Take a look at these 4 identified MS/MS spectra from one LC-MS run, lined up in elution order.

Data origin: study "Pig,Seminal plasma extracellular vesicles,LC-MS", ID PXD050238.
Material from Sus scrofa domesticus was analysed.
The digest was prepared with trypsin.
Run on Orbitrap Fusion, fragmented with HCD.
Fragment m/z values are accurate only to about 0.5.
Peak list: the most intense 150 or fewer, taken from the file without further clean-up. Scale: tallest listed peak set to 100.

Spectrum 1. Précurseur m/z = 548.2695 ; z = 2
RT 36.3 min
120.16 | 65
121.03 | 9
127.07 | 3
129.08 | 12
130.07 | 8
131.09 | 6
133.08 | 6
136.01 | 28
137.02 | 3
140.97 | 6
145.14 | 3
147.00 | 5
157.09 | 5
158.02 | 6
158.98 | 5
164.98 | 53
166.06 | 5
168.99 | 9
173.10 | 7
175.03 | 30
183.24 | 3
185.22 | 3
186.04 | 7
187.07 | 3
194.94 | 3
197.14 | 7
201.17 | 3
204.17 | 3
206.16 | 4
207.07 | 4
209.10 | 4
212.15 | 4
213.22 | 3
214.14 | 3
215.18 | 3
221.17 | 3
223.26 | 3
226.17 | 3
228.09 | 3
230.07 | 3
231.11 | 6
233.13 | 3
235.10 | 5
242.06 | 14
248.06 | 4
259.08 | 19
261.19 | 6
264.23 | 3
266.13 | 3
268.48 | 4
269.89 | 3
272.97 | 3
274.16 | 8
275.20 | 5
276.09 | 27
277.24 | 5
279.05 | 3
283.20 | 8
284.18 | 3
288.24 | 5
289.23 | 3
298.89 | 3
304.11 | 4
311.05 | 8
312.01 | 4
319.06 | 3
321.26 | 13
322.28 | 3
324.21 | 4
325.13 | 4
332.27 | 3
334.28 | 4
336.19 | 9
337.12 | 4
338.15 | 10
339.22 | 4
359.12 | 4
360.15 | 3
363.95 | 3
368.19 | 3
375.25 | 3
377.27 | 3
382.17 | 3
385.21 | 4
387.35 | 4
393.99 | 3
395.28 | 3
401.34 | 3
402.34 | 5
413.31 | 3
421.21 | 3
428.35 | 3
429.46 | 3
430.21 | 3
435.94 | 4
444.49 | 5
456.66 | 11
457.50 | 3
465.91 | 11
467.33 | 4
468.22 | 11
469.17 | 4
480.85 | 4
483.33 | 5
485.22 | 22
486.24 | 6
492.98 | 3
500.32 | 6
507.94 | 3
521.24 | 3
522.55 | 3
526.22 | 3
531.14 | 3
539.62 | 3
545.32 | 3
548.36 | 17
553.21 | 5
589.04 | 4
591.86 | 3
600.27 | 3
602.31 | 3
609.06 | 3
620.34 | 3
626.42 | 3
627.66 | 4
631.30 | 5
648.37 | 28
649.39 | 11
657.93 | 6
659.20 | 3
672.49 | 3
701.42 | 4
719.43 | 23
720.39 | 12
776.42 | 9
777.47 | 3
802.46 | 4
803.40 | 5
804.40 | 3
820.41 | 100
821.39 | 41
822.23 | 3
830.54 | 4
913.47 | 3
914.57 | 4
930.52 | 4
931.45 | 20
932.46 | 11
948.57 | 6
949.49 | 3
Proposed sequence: FQTAYFYR (99%)
Modified residues: none
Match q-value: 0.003
Assignments: 136.01 is imm(Y); 175.03 is y1; 259.08 is b2-NH3; 276.09 is b2; 338.15 is y2; 359.12 is b3-H2O; 465.91 is y7-H2O^2; 468.22 is y3-NH3; 469.17 is y3-NH3 M+1; 485.22 is y3; 486.24 is y3 M+1; 648.37 is y4; 649.39 is y4 M+1; 719.43 is y5; 720.39 is y5 M+1; 820.41 is y6; 821.39 is y6 M+1; 931.45 is y7-NH3; 932.46 is y7-NH3 M+1

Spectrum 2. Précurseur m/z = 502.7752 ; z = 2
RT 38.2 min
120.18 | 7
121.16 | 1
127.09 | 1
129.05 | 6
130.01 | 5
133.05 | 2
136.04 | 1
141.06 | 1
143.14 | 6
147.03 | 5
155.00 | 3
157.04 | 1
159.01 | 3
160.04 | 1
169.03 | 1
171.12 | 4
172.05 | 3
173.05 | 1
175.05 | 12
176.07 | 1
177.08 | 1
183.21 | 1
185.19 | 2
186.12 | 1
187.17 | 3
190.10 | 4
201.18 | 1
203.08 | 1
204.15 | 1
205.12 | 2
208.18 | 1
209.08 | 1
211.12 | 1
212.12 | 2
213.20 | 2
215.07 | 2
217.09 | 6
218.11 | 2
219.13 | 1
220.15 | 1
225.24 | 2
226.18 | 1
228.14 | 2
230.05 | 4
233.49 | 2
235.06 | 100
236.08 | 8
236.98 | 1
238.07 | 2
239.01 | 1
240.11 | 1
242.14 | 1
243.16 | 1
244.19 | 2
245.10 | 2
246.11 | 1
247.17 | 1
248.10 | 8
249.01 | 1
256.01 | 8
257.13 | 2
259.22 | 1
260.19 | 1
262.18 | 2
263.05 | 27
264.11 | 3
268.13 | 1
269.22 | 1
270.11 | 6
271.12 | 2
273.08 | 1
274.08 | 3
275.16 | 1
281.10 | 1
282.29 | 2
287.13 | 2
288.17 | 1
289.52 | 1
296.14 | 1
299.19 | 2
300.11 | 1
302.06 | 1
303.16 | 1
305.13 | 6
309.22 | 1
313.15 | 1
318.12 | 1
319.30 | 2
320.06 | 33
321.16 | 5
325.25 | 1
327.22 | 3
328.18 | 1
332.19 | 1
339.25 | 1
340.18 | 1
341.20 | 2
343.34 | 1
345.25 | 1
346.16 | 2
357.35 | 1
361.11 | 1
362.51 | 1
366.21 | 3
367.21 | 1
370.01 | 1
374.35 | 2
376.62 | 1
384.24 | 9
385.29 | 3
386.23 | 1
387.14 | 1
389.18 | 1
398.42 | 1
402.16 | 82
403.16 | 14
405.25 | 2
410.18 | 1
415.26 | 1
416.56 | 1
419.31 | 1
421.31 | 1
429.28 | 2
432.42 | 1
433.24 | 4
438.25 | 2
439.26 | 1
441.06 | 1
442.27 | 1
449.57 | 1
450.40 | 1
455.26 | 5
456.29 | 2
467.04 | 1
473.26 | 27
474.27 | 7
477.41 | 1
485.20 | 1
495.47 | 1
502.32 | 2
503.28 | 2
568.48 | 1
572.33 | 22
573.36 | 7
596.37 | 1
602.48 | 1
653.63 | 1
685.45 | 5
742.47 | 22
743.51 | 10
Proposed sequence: DFGLVAPGTK (99%)
Modified residues: none
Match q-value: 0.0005
Assignments: 129.05 is y1-H2O; 147.03 is y1; 235.06 is a2; 245.10 is b2-H2O; 248.10 is y2; 263.05 is b2; 305.13 is y3; 320.06 is b3; 384.24 is y4-H2O; 385.29 is y4-H2O M+1; 402.16 is y4; 403.16 is y4 M+1; 405.25 is a4; 433.24 is b4; 455.26 is y5-H2O; 456.29 is y5-H2O M+1; 473.26 is y5; 474.27 is y5 M+1; 572.33 is y6; 573.36 is y6 M+1; 685.45 is y7; 742.47 is y8; 743.51 is y8 M+1

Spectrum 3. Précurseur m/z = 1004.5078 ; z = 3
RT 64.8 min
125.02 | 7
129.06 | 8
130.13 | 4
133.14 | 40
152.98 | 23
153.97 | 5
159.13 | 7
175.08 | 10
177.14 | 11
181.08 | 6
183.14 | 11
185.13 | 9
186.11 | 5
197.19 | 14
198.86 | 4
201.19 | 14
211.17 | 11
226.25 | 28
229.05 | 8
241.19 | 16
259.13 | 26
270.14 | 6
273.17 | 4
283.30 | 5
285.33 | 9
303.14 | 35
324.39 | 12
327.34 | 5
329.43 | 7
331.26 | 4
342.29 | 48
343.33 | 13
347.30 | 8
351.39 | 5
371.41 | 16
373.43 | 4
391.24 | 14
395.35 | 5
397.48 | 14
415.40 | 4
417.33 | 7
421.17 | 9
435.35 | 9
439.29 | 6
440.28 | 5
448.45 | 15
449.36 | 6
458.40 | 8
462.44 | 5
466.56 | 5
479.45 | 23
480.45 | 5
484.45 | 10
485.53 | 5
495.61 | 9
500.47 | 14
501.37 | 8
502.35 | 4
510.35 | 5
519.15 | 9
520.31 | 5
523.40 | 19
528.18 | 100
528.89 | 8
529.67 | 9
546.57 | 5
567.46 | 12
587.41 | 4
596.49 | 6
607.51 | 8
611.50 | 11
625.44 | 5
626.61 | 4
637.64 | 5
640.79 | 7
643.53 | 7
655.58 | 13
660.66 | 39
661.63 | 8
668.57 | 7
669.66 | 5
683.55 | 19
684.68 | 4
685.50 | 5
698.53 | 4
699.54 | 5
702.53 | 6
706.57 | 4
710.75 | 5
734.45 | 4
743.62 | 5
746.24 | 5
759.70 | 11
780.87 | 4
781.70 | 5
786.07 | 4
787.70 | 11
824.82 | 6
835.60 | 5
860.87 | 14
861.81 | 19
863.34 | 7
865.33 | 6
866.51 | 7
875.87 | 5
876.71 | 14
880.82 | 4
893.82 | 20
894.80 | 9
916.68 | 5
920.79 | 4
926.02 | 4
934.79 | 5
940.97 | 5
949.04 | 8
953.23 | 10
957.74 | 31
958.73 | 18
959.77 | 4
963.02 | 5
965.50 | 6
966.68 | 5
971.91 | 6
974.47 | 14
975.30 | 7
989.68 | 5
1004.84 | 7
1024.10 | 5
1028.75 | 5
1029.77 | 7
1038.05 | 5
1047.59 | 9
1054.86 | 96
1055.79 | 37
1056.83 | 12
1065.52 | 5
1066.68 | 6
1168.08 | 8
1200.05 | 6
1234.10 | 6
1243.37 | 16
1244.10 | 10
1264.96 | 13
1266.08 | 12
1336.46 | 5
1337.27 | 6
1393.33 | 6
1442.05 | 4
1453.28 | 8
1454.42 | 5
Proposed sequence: MPLWSSYTVPKPGDTSPLPPTVPDC(cam)LR (99%)
Modified residues: carbamidomethylation on C25
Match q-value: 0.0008
Assignments: 175.08 is y1; 201.19 is a2; 324.39 is b3-H2O; 342.29 is b3; 448.45 is y3; 449.36 is y3 M+1; 479.45 is y8^2; 500.47 is a4; 528.18 is y9^2 or b4; 660.66 is y5; 661.63 is y5 M+1; 702.53 is b6; 759.70 is y6; 861.81 is y16^2; 957.74 is y8; 958.73 is y8 M+1; 974.47 is y18^2; 1054.86 is y9; 1055.79 is y9 M+1; 1264.96 is y11; 1266.08 is y11 M+1

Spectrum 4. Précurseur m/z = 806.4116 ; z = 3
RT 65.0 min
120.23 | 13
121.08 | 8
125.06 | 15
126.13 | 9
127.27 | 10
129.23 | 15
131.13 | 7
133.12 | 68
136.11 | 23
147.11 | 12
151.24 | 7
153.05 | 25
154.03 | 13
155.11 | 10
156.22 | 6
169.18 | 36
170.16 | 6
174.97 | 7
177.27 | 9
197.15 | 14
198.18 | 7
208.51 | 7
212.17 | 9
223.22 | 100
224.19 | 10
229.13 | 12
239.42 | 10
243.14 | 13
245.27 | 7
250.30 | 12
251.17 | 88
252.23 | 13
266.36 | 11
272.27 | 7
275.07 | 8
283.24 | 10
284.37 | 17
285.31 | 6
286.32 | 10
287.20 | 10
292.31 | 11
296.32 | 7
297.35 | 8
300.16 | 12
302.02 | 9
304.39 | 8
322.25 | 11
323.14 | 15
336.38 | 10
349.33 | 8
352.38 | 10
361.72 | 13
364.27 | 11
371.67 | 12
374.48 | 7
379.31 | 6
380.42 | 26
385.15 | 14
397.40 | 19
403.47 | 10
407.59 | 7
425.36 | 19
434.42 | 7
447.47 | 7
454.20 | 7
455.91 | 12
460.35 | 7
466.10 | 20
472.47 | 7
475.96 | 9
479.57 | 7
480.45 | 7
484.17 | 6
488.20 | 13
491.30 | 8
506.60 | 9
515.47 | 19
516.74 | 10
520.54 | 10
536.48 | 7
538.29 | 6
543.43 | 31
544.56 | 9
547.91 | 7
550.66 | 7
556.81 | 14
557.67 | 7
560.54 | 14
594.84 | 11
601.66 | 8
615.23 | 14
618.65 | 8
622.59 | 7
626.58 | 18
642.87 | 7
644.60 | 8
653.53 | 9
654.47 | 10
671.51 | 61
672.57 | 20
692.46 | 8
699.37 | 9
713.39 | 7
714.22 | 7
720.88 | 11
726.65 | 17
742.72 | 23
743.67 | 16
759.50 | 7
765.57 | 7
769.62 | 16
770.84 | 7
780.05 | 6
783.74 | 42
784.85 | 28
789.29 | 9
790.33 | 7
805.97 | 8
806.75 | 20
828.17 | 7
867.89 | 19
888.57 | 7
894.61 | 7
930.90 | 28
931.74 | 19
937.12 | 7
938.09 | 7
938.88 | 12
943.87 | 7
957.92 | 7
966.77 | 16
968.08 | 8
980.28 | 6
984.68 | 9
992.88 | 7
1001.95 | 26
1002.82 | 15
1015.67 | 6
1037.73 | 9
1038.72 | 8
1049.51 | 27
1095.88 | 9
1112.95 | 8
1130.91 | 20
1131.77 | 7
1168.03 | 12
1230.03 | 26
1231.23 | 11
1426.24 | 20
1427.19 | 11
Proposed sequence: SYAPGGPAYQPVVEAFGTDILHK (99%)
Modified residues: none
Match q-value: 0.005
Assignments: 120.23 is imm(F); 223.22 is a2; 251.17 is b2; 284.37 is y2; 397.40 is y3; 515.47 is b6-H2O; 644.60 is b13^2; 726.65 is y6; 783.74 is y7; 784.85 is y7 M+1; 930.90 is y8; 931.74 is y8 M+1; 992.88 is b10; 1001.95 is y9; 1002.82 is y9 M+1; 1130.91 is y10; 1131.77 is y10 M+1; 1230.03 is y11; 1231.23 is y11 M+1; 1426.24 is y13; 1427.19 is y13 M+1